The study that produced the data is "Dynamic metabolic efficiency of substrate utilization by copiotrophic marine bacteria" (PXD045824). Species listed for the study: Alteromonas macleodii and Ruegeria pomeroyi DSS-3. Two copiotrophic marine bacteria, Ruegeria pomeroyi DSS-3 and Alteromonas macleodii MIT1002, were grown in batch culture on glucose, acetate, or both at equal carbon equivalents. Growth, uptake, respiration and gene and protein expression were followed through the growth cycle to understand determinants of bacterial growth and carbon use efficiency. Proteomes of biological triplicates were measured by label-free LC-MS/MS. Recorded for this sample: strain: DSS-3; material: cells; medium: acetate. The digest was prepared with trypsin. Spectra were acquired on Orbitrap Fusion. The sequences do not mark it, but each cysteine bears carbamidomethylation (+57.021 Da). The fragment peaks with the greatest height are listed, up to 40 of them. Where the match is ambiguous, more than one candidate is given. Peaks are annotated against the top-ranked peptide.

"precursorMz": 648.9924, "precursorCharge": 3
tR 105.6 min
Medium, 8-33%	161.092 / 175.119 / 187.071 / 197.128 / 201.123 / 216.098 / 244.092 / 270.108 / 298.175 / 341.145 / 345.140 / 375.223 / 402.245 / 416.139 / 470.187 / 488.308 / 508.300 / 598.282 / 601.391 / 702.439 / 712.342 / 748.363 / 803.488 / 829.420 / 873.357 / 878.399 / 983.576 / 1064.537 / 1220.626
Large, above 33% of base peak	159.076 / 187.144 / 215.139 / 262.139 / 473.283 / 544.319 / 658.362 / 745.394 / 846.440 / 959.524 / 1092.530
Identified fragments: y1 +R 175.119, y3 +NL 402.245, y4 +A 473.283, y5 +A 544.319, y6 +N 658.362, y7 +S 745.394, y8 +T 846.440, y9 +L 959.524, b2 +DA 187.071, b4 +ND 416.139, b8 873.357, y8-NH3 829.420, a2 159.076, internal-LT-CO 187.144, internal-LT-H2O 197.128, internal-LT 215.139, internal-TN 216.098, internal-NE 244.092, internal-TNE 345.140
Top candidate: DANDLTNELLTSNAANLR
Reliability: 99%
Modified residues: none; Elemental formula: C79H133N25O32; Calculated monoisotopic mass: 1943.9548 Da; Intensity explained: 58%; Cleavages seen: 11 of 17; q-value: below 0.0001; Protein match: Tellurite resistance protein (SPO2986, Q5LP64); Species: Ruegeria pomeroyi; Observed mass: 1943.955 Da
Probable co-eluting peptide: TSDGRDFVTIKPGDAEVTTLLIDK, charge 4, m/z 648.60; its peaks: y2 262.139, y3 375.223, y4 488.308, y5 601.391, y6 702.439, y7 803.488, b8 878.399, b10 1092.530, b11 1220.626